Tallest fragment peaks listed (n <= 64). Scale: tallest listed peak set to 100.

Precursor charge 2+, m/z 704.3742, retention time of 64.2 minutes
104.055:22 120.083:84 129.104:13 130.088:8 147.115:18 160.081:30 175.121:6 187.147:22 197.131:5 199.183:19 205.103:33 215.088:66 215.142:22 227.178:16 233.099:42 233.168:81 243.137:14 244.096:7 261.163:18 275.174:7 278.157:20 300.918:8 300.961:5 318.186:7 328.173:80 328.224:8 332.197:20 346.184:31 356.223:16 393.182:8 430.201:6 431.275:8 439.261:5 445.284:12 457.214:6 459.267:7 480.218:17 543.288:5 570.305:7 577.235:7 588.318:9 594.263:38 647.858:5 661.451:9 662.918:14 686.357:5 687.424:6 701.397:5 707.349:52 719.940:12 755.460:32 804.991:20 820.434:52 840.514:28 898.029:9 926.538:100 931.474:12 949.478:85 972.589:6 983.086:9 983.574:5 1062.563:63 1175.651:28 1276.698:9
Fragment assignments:
y1 147.115
y2 278.157
y3 393.182
y4 480.218
y5 594.263
y6 707.349
y7 820.434
y8 949.478
y9 1062.563
y10 1175.651
y11 1276.698
b2 233.099
b3 346.184
b4 459.267
b5 588.318
b6 701.397
y1-H2O 129.104
y1-NH3 130.088
y5-NH3 577.235
y8-H2O 931.474
b2-H2O 215.088
b3-H2O 328.173
b5-H2O 570.305
a2 205.103
a3 318.186
a4 431.275
int. TL-CO 187.147
int. TL-H2O 197.131
int. LL-CO 199.183
int. TL 215.142
int. LL 227.178
int. LE 243.137
int. LLE 356.223
int. LNSD 430.201
imm M 104.055
Proposed peptides:
1. MTLLEILNSDMK	almost certain
Mods: none; Error: +13.4 ppm; Share of listed intensity explained: 61%; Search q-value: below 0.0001; Protein: GatB/YqeY domain-containing protein (C122C_0576, A0A9Q3SWI0); Location: 1-12; Organism: Leuconostoc gasicomitatum; Neutral mass: 1406.734 Da

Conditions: Conditions of this sample: material: bacterial cells; medium: meat simulation medium; time: exponential growth phase. Proteins were cut into peptides with trypsin. The spectra come from Q Exactive HF-X, and fragmentation was by HCD.